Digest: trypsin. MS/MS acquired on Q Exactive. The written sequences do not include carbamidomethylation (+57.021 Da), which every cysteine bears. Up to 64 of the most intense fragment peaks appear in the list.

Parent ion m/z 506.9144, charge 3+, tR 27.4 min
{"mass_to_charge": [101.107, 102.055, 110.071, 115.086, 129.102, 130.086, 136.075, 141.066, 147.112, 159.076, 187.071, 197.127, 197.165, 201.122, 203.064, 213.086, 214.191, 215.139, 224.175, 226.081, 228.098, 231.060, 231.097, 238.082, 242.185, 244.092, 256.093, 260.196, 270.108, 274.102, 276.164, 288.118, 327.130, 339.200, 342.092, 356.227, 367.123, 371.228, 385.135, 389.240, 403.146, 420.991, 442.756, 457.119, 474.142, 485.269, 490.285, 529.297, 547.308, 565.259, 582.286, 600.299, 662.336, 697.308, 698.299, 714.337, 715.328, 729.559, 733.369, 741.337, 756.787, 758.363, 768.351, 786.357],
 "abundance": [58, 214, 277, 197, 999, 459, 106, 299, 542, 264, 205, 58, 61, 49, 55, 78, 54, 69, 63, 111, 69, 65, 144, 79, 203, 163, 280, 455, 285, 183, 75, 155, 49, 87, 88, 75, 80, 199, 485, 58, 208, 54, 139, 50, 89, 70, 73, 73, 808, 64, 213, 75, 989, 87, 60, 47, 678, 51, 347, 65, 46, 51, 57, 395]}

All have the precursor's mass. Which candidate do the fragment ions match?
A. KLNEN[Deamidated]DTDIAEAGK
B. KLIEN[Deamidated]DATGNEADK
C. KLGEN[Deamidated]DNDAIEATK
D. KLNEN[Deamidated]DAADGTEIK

Candidate D. Matched b and y ions by option: 6 for A, 2 for B, 2 for C and 13 for D.

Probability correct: 0.98
Labelled peaks:
- 147.112: y1
- 260.196: y2
- 389.240: y3
- 490.285: y4
- 547.308: y5
- 662.336: y6
- 733.369: y7
- 242.185: b2
- 356.227: b3
- 485.269: b4
- 600.299: b5
- 715.328: b6
- 786.357: b7
- 129.102: y1-H2O
- 130.086: y1-NH3
- 371.228: y3-H2O
- 529.297: y5-H2O
- 224.175: b2-H2O
- 339.200: b3-NH3
- 582.286: b5-H2O
- 697.308: b6-H2O
- 698.299: b6-NH3
- 768.351: b7-H2O
- 101.107: a1
- 214.191: a2
- 758.363: a7
- 141.066: int(GT-H2O)
- 159.076: int(GT)
- 187.071: int(DA)
- 203.064: int(N[Deamidated]D-CO)
- 213.086: int(TE-H2O)
- 226.081: int(NE-H2O)
- 231.060: int(N[Deamidated]D)
- 231.097: int(TE)
- 244.092: int(NE)
- 256.093: int(DGT-H2O)
- 270.108: int(GTE-H2O)
- 274.102: int(DGT)
- 288.118: int(GTE)
- 403.146: int(DGTE)
- 474.142: int(NEN[Deamidated]D)
- 102.055: imm. E